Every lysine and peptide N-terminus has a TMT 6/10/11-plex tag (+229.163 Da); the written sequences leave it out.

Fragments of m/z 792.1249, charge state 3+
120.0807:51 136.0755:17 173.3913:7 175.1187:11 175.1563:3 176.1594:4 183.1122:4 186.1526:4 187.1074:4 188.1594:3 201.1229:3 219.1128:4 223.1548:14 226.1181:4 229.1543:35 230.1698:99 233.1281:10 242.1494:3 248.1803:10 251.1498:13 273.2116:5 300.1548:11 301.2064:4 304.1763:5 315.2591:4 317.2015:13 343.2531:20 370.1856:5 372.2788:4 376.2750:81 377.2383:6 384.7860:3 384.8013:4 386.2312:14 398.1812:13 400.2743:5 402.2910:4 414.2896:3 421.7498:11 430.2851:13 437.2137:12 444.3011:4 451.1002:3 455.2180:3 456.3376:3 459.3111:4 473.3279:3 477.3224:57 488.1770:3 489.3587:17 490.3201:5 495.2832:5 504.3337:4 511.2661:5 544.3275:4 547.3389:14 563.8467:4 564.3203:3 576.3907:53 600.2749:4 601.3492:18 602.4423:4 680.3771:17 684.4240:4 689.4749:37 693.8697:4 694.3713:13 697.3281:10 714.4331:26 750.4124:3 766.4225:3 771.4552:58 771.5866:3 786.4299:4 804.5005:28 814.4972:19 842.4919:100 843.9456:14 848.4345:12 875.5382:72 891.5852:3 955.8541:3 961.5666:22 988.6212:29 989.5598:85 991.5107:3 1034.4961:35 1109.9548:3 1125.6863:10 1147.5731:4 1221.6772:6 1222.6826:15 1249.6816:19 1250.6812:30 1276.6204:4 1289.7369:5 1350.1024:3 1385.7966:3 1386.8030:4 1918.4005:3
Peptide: SINGLGAFPYHLADIVTK
Confidence: 0.99
Modified residues: only the fixed ones; Share of listed intensity explained: 70%; Bonds covered: 16 of 17; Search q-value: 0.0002; Order taken from the database: P9-Y10
Peaks accounted for: y1 376.2750, y2 477.3224, y3 576.3907, y4 689.4749, y5 804.5005, y6 875.5382, y7 988.6212, y8 1125.6863, y10 1385.7966, b1 317.2015, b2 430.2851, b3 544.3275, b4 601.3492, b5 714.4331, b6 771.4552, b7 842.4919, b8 989.5598, b10 1249.6816, b11²⁺ 693.8697, b12²⁺ 750.4124, y2-H2O 459.3111, a2 402.2910, a7 814.4972, a8 961.5666, a10 1221.6772, int VT-H2O 183.1122, int VT 201.1229, int AF 219.1128, int HL-CO 223.1548, int LGA 242.1494, int HL 251.1498, int LAD 300.1548, int PYH 398.1812, int HLAD 437.2137, int PYHL 511.2661, int PYHLAD 697.3281, imm(F) 120.0807, imm(Y) 136.0755, whole tag 230.1698, y10 iso1 1386.8030

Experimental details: Sample from Drosophila melanogaster. Recorded for this sample: run type: fraction series; strain: w1118; material: thorax (skeletal muscle), male; mixed conditions: age 1 week and 8 weeks; fraction: 10. Proteins were proteolysed with trypsin. Fragmentation: HCD; instrument: Orbitrap Fusion.